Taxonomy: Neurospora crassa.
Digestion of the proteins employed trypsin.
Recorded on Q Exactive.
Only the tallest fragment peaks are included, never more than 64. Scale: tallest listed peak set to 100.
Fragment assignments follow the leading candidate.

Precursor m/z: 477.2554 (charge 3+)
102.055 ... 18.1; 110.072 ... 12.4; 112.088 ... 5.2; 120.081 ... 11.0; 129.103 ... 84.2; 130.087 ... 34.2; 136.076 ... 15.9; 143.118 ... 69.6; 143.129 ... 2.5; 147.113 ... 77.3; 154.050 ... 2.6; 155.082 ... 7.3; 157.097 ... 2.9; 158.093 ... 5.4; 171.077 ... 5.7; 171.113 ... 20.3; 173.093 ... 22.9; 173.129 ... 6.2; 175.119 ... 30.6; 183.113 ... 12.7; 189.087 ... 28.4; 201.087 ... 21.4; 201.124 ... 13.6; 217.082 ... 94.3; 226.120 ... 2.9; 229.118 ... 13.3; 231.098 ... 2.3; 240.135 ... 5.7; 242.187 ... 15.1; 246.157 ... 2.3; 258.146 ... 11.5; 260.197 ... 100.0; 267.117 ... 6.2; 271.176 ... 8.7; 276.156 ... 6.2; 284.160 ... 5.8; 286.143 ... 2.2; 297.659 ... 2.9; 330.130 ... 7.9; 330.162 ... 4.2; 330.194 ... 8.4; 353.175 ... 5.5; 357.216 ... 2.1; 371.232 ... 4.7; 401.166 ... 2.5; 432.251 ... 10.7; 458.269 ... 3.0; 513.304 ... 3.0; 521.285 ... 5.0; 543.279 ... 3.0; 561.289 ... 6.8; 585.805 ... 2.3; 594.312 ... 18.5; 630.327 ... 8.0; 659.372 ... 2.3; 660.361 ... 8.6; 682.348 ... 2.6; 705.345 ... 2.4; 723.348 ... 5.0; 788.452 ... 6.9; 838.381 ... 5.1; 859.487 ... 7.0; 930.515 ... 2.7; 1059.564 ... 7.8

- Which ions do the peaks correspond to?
  147.113 (y1+), 276.156 (y2+), 432.251 (y4+), 561.289 (y5+), 660.361 (y6+), 788.452 (y7+), 859.487 (y8+), 930.515 (y9+), 1059.564 (y10+), 630.327 (y12++), 171.113 (b2+), 129.103 (y1-H2O+), 130.087 (y1-NH3+), 258.146 (y2-H2O+), 357.216 (y3-H2O+), 543.279 (y5-H2O+), 521.285 (y10-H2O++), 585.805 (y11-H2O++), 143.118 (a2+), 271.176 (int AAK), 330.130 (int AEE), 401.166 (int AEEA), 102.055 (E immonium)

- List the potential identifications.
  AVAEEAAKVEGVEK, probability 99%

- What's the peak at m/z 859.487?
  At m/z 859.487 the ion is y8+, which denotes the last 8 residues (AKVEGVEK), charge 1+.